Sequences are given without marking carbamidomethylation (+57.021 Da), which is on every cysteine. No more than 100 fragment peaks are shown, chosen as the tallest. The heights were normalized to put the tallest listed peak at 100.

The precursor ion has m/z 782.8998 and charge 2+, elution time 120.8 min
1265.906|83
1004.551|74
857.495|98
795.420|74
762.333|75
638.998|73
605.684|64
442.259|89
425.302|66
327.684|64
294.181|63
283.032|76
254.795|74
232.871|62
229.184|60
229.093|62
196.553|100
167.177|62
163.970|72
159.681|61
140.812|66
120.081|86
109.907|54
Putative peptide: NNGAGFFLEHLAFK, strong, 90%
Monoisotopic mass: 1563.7834 Da
Precursor error: +1.0 ppm
Share of listed intensity explained: 23%
Bonds covered: 4 of 13
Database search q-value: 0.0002
Protein: Mitochondrial-processing peptidase subunit beta (UQCRC1, A0A671VLZ9)
Position in protein: 156-169
Protein's organism: Sparus aurata
Fragment ions: 120.081 (immonium F), 229.093 (b2), 294.181 (y2), 857.495 (y7), 1004.551 (y8)

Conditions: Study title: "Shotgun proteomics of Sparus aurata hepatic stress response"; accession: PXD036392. The origin of the sample is Sparus aurata. The sample: material: liver; trial: net handling; time: 45 days. Enzyme used for proteolysis: trypsin. Measurements were performed with Q Exactive as the instrument.